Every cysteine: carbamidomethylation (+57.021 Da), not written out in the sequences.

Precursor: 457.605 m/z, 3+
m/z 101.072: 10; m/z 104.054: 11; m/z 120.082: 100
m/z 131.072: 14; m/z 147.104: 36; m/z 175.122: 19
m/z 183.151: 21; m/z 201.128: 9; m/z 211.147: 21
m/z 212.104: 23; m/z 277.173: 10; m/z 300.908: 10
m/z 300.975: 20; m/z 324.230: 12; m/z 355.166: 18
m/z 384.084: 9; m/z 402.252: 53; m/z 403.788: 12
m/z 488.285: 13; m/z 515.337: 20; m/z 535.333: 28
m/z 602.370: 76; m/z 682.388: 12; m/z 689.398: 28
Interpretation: LPLPNFSSLNLR
Assignment confidence: 99%
Mods: none
Molecular formula: C63H103N17O17
Bond coverage: 8 of 11
Taxon: Homo sapiens
Neutral mass: 1369.793 Da
Ions assigned:
* 120.082 = immonium F
* 175.122 = y1+
* 183.151 = a2+
* 201.128 = internal-SL
* 211.147 = b2+
* 212.104 = internal-PN
* 324.230 = b3+
* 402.252 = y3+
* 515.337 = y4+
* 535.333 = b5+
* 602.370 = y5+
* 682.388 = b6+
* 689.398 = y6+

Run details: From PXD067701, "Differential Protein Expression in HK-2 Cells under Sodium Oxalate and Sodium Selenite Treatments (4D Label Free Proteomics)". Sample origin: Homo sapiens. Sample conditions: strain: HK-2; material: cells; treatment: sodium oxalate. Proteins were subjected to digestion with trypsin. Spectra were recorded on Q Exactive using HCD fragmentation.